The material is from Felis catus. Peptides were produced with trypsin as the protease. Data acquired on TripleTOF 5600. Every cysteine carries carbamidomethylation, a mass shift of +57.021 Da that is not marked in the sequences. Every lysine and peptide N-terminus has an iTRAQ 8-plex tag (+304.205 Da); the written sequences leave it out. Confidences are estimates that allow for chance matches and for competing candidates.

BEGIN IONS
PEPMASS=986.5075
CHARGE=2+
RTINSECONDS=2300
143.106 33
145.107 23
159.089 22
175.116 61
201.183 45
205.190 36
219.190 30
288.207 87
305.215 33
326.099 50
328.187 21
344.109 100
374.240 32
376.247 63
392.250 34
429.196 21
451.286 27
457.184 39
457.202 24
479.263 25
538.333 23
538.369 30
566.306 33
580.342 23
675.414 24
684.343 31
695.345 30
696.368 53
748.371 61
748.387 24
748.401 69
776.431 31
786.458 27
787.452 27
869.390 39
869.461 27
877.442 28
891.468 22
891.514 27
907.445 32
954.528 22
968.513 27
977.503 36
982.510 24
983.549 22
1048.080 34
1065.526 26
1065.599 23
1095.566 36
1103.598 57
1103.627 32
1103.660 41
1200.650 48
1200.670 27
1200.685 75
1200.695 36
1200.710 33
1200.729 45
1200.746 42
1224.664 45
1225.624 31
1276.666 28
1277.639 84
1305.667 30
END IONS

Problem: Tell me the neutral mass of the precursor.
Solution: The value is 1971.000 Da, the product of (m/z − 1.00728) and 2.

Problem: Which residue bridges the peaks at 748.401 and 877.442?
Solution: The step is 129.041; glutamate (E) has residue mass 129.043 and matches it.

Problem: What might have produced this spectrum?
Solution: SSSTSDILEPFTVER 0.99

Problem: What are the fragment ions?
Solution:
m/z 175.116: y1
m/z 392.250: b1
m/z 451.286: a2
m/z 566.306: b3
m/z 695.345: y12-NH3²⁺
m/z 748.401: y6
m/z 877.442: y7
m/z 977.503: p-H2O²⁺
m/z 982.510: b7
m/z 1095.566: b8
m/z 1103.598: y9
m/z 1305.667: y11

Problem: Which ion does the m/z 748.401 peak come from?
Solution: You are looking at y6 at m/z 748.401, which corresponds to the last 6 residues (PFTVER), charge 1+.

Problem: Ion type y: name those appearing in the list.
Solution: y1, y6, y7, y9 and y11.